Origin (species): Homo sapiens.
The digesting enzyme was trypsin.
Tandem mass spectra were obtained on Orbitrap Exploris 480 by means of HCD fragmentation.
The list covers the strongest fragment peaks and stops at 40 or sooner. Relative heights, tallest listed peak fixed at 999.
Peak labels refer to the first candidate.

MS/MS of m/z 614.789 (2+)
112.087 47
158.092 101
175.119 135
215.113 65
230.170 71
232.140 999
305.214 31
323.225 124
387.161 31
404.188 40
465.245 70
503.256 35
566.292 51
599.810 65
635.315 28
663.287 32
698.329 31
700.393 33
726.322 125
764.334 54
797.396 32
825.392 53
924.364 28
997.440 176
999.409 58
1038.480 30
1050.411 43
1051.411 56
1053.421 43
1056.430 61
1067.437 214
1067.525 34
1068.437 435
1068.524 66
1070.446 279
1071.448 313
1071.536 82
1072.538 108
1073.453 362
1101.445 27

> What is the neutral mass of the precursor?
The neutral mass is 1227.563 Da, from (m/z − 1.00728) × 2.

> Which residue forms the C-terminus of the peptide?
Arginine [R].

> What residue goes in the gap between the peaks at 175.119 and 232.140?
Taking the difference yields 57.021, in agreement with glycine (G), residue mass 57.021.

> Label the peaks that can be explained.
175.119 (y1), 232.140 (y2), 404.188 (y4), 503.256 (y5), 663.287 (y6), 764.334 (y7), 465.245 (b1), 566.292 (b2), 726.322 (b3), 825.392 (b4), 997.440 (b6), 158.092 (y1-NH3), 215.113 (y2-NH3), 387.161 (y4-NH3), 698.329 (a3), 797.396 (a4), 112.087 (immonium R-NH3), 305.214 (tag ion)

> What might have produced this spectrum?
(tmtpro)-C(cam)TC(cam)VGN(deam)GR (99%)

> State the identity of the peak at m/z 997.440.
The peak at m/z 997.440 comes from b6, that is, the first 6 residues (CTCVGN), charge 1+.

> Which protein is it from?
Fibronectin (FN1, P02751), residues 496 to 503.